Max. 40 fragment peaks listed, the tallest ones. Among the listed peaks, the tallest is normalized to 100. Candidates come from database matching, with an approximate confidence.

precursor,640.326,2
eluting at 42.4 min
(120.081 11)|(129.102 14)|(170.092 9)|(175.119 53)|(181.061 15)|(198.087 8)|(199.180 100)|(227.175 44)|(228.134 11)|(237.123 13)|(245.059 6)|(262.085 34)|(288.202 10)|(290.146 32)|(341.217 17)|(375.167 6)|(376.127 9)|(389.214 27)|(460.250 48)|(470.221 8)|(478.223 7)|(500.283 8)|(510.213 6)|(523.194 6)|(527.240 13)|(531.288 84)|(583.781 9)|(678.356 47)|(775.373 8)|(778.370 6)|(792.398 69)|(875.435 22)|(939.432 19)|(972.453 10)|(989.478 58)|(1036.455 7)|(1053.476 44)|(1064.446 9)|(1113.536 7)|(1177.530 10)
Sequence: ILNM(ox)NFAAVDR - very strong
Molecular formula: C55H90N16O17S
Monoisotopic mass: 1278.6391 Da
Bonds covered: 10 of 10
Source protein: Pyruvate:ferredoxin oxidoreductase (Moth_0064, Q2RMD6)
Residues: 594-604
Neutral mass: 1278.637 Da
Order not shown by the fragments: none
What each peak is: y1 = 175.119 | y2 = 290.146 | y3 = 389.214 | y4 = 460.250 | y5 = 531.288 | y6 = 678.356 | y7 = 792.398 | y8 = 939.432 | y8^2 = 470.221 | y9 = 1053.476 | y9^2 = 527.240 | y10^2 = 583.781 | b2 = 227.175 | b3 = 341.217 | y7-NH3 = 775.373 | y8-CH4SO = 875.435 | y9-CH4SO = 989.478 | y9-NH3 = 1036.455 | a2 = 199.180 | int(LN) = 228.134 | int(NM(ox)) = 262.085 | int(LNM(ox)) = 375.167 | int(NM(ox)N) = 376.127 | int(NM(ox)NF) = 523.194 | immonium F = 120.081

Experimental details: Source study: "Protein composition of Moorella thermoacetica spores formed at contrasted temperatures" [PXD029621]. The biological material was derived from Moorella thermoacetica ATCC 39073. Recorded for this sample: strain: ATCC 39073; material: spores; treatment: sporulation at 55 °C; medium: meat liver agar; extract: total spore protein extract. For digestion, trypsin was used. Instrument = Exactive Plus; fragmentation = HCD.